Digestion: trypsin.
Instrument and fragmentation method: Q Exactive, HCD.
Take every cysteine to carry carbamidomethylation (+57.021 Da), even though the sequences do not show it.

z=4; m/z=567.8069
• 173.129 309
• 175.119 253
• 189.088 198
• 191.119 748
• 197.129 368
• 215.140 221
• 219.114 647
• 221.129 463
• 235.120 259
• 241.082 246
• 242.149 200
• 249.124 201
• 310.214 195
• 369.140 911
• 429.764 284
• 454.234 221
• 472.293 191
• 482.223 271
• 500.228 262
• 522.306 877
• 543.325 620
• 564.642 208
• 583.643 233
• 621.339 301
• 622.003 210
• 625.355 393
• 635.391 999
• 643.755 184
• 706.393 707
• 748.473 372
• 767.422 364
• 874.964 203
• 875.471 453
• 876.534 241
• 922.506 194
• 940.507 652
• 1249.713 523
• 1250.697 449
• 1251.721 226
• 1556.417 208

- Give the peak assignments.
  * 175.119 = y(1)+
* 472.293 = y(4)+
* 543.325 = y(5)+
* 706.393 = y(6)+
* 940.507 = y(8)+
* 1249.713 = y(11)+
* 625.355 = y(11)++
* 767.422 = y(13)++
* 564.642 = y(15)+++
* 874.964 = y(16)++
* 583.643 = y(16)+++
* 621.339 = y(17)+++
* 219.114 = b(2)+
* 922.506 = y(8)-H2O+
* 191.119 = a(2)+
* 189.088 = internal TS
* 197.129 = internal PV
* 235.120 = internal HP
* 310.214 = internal PVL

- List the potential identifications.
  1) FATSLGSAFHPVLPHYATVPR	firm

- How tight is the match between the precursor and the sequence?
  The theoretical m/z is 567.8036, which gives an error of +5.9 ppm.

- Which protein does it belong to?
  Protein enabled homolog (Enah, Q03173), residues 325 to 345.

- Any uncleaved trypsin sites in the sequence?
  Zero.